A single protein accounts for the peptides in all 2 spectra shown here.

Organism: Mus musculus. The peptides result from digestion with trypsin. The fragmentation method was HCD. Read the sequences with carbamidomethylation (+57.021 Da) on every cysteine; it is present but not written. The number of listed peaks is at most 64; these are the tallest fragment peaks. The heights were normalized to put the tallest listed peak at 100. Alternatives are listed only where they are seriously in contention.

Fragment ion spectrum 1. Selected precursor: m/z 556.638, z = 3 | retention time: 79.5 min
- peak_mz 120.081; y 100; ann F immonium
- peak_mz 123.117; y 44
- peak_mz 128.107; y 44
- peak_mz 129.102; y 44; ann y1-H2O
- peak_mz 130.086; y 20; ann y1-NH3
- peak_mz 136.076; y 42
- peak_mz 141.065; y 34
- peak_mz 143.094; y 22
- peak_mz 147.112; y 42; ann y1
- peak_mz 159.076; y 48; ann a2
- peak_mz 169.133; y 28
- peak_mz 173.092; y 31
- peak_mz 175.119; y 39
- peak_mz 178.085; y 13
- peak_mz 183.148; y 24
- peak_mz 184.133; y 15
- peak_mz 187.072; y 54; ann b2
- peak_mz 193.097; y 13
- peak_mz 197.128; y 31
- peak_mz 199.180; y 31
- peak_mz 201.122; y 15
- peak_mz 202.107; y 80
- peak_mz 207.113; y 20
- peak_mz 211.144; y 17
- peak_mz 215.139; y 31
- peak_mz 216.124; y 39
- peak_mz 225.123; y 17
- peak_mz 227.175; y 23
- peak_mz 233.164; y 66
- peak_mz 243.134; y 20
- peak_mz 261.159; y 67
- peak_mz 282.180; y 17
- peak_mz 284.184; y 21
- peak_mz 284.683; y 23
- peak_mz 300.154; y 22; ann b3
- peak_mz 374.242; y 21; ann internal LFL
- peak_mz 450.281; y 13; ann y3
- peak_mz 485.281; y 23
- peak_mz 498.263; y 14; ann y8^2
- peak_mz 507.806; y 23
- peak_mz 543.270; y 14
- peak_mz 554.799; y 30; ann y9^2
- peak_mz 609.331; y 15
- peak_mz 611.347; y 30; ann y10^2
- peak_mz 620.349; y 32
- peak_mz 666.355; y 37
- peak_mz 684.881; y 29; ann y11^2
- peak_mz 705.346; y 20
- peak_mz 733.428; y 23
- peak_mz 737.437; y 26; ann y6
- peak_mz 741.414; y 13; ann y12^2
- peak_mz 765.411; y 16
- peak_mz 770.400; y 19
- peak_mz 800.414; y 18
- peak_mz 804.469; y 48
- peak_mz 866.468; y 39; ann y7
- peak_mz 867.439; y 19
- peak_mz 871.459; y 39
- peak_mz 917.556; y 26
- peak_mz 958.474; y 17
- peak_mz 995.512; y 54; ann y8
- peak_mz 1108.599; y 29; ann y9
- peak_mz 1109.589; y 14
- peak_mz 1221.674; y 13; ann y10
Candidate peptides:
  GELFLLEESSIFRK (0.99)
Probable second peptide in the scan: VPLALFALNR, charge 2, m/z 557.34; its peaks: y1 175.119, b2 197.128, y5 620.349, y6 733.428, y7 804.469, y8 917.556

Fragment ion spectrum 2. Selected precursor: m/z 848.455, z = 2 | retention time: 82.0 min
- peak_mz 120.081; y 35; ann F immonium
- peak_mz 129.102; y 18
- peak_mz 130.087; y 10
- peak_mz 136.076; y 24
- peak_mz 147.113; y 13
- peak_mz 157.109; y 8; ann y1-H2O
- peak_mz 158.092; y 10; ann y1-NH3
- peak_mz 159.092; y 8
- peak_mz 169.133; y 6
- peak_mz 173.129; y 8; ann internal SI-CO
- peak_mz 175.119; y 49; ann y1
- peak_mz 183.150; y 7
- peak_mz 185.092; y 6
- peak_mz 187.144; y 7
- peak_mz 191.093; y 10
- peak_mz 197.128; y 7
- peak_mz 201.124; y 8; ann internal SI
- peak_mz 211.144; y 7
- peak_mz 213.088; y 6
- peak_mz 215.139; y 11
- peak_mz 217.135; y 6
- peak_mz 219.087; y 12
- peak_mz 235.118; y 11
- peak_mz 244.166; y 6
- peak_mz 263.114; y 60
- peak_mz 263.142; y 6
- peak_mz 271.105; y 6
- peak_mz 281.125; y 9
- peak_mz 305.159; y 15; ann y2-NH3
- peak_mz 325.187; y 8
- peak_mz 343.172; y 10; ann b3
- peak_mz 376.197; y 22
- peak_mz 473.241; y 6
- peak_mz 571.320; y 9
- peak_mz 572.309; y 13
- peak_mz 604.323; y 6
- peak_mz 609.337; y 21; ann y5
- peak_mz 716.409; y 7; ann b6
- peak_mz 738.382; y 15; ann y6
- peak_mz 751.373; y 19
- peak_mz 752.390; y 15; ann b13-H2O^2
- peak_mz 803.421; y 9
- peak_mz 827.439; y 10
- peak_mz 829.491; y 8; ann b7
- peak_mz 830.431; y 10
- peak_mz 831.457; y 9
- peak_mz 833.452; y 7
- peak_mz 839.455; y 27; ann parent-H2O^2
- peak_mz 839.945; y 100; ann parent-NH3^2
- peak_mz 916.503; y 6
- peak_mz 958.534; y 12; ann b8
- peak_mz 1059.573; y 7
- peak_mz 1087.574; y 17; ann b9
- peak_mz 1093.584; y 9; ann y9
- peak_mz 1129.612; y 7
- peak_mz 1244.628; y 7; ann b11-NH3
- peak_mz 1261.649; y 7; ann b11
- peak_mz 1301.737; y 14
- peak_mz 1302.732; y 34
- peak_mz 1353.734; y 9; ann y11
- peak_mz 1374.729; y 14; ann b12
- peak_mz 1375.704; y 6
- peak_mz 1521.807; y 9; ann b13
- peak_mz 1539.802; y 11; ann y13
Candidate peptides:
  RGELFLLEESSIFR (0.99)

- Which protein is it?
  Rho guanine nucleotide exchange factor 16 (Arhgef16, Q3U5C8).

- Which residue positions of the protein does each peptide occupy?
  RGELFLLEESSIFR (509-522), GELFLLEESSIFRK (510-523).

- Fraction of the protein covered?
  15 of the 713 residues, or 2%.